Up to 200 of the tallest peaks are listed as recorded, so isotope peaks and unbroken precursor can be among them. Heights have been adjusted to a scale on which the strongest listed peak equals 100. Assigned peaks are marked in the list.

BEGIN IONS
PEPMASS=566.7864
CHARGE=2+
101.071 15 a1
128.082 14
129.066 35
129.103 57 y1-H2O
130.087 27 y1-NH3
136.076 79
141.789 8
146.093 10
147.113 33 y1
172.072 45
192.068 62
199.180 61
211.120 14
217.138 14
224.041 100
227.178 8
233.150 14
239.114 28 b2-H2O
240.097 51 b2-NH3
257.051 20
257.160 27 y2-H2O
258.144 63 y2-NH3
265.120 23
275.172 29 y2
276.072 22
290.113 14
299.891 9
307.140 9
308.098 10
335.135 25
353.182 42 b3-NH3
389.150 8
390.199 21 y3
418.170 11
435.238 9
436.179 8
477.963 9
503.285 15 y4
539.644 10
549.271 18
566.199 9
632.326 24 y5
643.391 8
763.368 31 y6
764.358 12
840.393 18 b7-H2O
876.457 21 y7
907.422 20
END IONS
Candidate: QQLMELDQK [confident]
Modified residues: none
Molecular formula: C47H81N13O17S
Precursor mass error: -1.0 ppm
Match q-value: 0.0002
Source protein: Single-stranded-DNA-specific exonuclease RecJ (recJ, O32044)
Order taken from the database: none

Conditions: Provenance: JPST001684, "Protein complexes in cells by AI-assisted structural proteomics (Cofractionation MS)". Sample: Bacillus subtilis subsp. subtilis str. 168. Conditions of this sample: strain: 168. Protein digestion was performed with trypsin. The mass spectrometer was Q Exactive.